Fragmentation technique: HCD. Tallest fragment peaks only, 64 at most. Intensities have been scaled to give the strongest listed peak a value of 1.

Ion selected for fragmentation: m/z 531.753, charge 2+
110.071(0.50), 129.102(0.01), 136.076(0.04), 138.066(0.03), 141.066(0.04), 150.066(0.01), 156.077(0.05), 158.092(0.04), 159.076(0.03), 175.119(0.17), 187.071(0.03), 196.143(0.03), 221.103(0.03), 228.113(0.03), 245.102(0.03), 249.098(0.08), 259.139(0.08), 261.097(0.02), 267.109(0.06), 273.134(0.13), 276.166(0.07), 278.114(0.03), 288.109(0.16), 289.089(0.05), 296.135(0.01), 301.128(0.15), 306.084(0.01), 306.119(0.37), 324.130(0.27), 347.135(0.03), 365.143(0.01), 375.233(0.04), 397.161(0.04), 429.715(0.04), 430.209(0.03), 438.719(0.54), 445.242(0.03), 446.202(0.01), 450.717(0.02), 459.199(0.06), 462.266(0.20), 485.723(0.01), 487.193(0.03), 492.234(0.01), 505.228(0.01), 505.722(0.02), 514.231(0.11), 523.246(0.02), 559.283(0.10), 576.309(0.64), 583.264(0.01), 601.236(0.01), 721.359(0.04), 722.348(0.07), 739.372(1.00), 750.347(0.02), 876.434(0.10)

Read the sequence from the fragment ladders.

Precursor m/z = 531.753, charge = 2+, neutral mass = 1061.491 Da.

Starting from water plus a proton (19.018), the y series reads from the C-terminus:
y1 175.119: +156.101 = R
y2 276.166: +101.047 = T
y3 375.233: +99.067 = V
y4 462.266: +87.033 = S
y5 576.309: +114.043 = N
y6 739.372: +163.063 = Y
y7 876.434: +137.062 = H
From the end of the y ladder to the whole peptide (MH+): 186.06 = a gap (could be W, or A + D, or E + G, in either order)

Stepping through the b ions from the N-terminus, beginning from a proton (1.007):
b? 187.071: +186.064 = a gap (could be W, or A + D, or E + G, in either order)
b? 324.130: +137.059 = H
b? 487.193: +163.063 = Y
b? 601.236: +114.043 = N

Together the steps give [186.064 Da]HYNSVTR, with each open stretch written as its mass.

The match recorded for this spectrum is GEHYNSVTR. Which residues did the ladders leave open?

GE accounts for the 186.064 gap (calc. 186.064).
Total: 1061.489 Da calculated, 1061.491 Da from the precursor.

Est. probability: 0.99
Peak assignments: [(739.372, "y6"), (576.309, "y5"), (438.719, "y7++"), (110.071, "imm(H)"), (306.119, "b3-H2O"), (324.130, "b3"), (462.266, "y4"), (175.119, "y1"), (301.128, "internal HY"), (273.134, "internal HY-CO"), (559.283, "y5-NH3"), (876.434, "y7"), (249.098, "internal EH-H2O"), (259.139, "y2-NH3"), (722.348, "y6-NH3"), (276.166, "y2"), (267.109, "internal EH"), (459.199, "a4"), (136.076, "imm(Y)"), (429.715, "y7-H2O++"), (375.233, "y3"), (721.359, "y6-H2O"), (158.092, "y1-NH3"), (487.193, "b4"), (159.076, "a2"), (278.114, "internal YN"), (430.209, "y7-NH3++"), (187.071, "b2"), (445.242, "y4-NH3"), (347.135, "internal YNS-H2O"), (601.236, "b5"), (365.143, "internal YNS"), (296.135, "a3")]